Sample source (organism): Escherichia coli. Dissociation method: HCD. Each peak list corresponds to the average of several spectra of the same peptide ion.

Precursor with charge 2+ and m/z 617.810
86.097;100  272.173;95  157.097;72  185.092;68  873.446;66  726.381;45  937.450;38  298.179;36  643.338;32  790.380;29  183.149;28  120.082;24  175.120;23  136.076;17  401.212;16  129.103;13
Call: SPLFM[Oxidation]EIEPR, 99%
Modified residues: oxidation on M5 | Theoretical neutral mass: 1233.6064 Da | Intensity explained: 92% | Cleavages seen: 7 of 9 | Protein match: Nucleoside-specific channel-forming protein Tsx (tsx, P0A927) | Protein's organism: Escherichia coli
Fragment matches: [(86.10, "L/I immonium"), (120.08, "F immonium"), (157.10, "a2"), (175.12, "y1"), (185.09, "b2"), (272.17, "y2"), (298.18, "b3"), (401.21, "y3"), (643.34, "y5"), (726.38, "y6-CH4SO"), (790.38, "y6"), (873.45, "y7-CH4SO"), (937.45, "y7")]